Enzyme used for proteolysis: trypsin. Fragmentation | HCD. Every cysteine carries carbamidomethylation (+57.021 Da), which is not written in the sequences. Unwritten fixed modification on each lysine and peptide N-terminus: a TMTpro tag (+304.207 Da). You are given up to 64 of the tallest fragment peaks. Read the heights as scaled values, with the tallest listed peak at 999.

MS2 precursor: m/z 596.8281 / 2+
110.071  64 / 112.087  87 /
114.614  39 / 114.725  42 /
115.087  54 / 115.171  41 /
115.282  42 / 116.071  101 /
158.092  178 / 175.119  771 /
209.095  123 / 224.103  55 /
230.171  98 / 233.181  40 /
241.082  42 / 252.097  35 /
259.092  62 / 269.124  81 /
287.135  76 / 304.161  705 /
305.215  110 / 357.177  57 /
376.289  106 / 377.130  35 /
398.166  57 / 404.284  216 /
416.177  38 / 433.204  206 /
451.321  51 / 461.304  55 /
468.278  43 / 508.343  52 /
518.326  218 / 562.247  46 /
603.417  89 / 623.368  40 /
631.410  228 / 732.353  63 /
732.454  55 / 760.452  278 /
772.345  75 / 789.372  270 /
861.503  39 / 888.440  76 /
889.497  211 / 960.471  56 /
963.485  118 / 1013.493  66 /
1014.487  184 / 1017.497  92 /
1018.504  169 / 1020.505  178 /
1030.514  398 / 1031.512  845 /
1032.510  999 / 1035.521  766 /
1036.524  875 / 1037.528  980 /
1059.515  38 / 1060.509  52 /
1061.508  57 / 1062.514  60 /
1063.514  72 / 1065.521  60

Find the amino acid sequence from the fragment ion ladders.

The precursor at m/z 596.8281, charge 2+, has a neutral mass of 1191.642 Da.

y series (read from the C-terminus; start 19.018, water plus a proton):
y1 175.119: +156.101 = R
y2 304.161: +129.042 = E
y3 433.204: +129.043 = E
y4 562.247: +129.043 = E
y6 732.353: +170.106 = possibly A + V, or G + L/I
y7 789.372: +57.019 = G
Intact peptide (MH+) less the final y ion: 403.28 = V with the terminal +304.21

We read the b series from the N-terminus, starting from a proton (1.007):
b1 404.284: +403.277 = V with the terminal +304.21
b2 461.304: +57.020 = G
b3 518.326: +57.022 = G
b4 631.410: +113.084 = L/I
b5 760.452: +129.042 = E
b6 889.497: +129.045 = E
Remainder from the last b ion to MH+ minus water: 285.14 = possibly E + R, or V + W

VGGLEEER matches; calculated mass 1191.642 Da. The mass differences alone cannot distinguish L from I.

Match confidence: 0.99
Marked peaks: 112.087 is immonium R-NH3, 158.092 is y1-NH3, 175.119 is y1, 287.135 is y2-NH3, 304.161 is y2, 305.215 is intact tag, 357.177 is internal GGLE, 376.289 is a1, 404.284 is b1, 416.177 is y3-NH3, 433.204 is y3, 461.304 is b2, 518.326 is b3, 562.247 is y4, 603.417 is a4, 631.410 is b4, 732.353 is y6, 732.454 is a5, 760.452 is b5, 772.345 is y7-NH3, 789.372 is y7, 861.503 is a6, 889.497 is b6